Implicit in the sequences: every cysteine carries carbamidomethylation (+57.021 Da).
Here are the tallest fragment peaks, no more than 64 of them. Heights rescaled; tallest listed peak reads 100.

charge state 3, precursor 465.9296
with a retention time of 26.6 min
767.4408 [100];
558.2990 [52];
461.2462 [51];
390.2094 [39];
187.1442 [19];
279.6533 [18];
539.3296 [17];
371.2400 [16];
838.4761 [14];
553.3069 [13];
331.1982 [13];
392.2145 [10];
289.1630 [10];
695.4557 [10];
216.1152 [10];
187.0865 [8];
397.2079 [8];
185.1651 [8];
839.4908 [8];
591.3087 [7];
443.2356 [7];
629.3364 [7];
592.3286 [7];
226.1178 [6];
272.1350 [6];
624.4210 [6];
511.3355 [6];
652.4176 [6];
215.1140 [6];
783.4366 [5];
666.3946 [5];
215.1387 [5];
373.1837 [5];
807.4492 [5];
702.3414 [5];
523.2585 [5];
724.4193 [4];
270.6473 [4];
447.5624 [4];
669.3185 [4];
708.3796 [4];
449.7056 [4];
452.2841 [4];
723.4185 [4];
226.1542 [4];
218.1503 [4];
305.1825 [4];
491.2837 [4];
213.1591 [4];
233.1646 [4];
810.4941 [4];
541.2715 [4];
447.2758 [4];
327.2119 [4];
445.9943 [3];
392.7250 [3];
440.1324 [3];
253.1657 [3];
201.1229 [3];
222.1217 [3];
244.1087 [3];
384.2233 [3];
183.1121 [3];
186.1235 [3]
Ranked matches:
  TLRPALN(deam)APATGGR, near certain
Molecular formula: C59H102N20O19
Error: +2.8 ppm
Share of listed intensity explained: 67%
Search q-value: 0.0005
Stretches of unproven order: T1-L2, P4-A5, G12-R14
Assigned peaks:
b3++ 186.1235
a2 187.1442
y2-NH3 215.1140
b2 215.1387
y5-H2O++ 222.1217
y6-H2O++ 270.6473
y3-NH3 272.1350
y6++ 279.6533
y3 289.1630
b3 371.2400
y4-NH3 373.1837
b7++ 384.2233
y4 390.2094
PALN(deam) internal 397.2079
y5-H2O 443.2356
y5 461.2462
a5 511.3355
b5 539.3296
y6-NH3 541.2715
y6 558.2990
a6 624.4210
y7 629.3364
b6 652.4176
b7 767.4408
b8 838.4761

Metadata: The enzyme used for digestion was trypsin. Fragmentation was carried out by HCD, with Q Exactive as the instrument.